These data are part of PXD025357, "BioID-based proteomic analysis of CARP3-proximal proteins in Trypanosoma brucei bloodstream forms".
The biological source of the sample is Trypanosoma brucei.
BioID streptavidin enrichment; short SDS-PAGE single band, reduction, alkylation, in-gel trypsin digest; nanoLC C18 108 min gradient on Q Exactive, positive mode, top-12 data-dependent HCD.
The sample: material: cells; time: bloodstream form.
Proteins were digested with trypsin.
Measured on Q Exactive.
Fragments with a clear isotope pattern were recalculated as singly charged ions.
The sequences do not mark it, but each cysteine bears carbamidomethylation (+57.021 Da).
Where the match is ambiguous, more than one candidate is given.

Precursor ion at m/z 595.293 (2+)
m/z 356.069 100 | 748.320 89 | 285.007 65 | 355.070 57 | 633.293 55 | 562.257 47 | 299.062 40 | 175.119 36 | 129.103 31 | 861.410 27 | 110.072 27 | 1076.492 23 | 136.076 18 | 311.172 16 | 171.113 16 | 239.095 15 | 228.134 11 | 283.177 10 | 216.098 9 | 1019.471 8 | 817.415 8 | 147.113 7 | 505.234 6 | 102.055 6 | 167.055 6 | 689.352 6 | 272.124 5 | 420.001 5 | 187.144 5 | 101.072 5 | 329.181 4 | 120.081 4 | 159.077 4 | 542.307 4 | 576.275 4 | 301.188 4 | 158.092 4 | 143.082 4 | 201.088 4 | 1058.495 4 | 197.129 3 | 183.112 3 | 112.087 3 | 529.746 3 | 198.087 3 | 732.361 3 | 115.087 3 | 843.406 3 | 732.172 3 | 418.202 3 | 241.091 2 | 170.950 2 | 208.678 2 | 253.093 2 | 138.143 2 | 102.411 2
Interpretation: LGGTLDAGSQDR (prob. 0.99)
Mods: none | Elemental formula: C47H80N16O20 | Cleavages seen: 10 of 11 | Protein match: Uncharacterized protein (Tb04.5E12.650, Q580C0) | Taxon: Trypanosoma brucei | Neutral mass: 1188.571 Da
Labelled peaks:
- 101.072: immonium Q
- 112.087: immonium R-17
- 158.092: y1-17
- 159.077: int GT
- 171.113: b2
- 175.119: y1
- 198.087: int SQ-18
- 216.098: int SQ
- 228.134: b3
- 301.188: a4
- 311.172: b4-18
- 329.181: b4
- 418.202: y3
- 505.234: y4
- 529.746: y11-18^2
- 562.257: y5
- 633.293: y6
- 748.320: y7
- 861.410: y8
- 1019.471: y10
- 1058.495: y11-18
- 1076.492: y11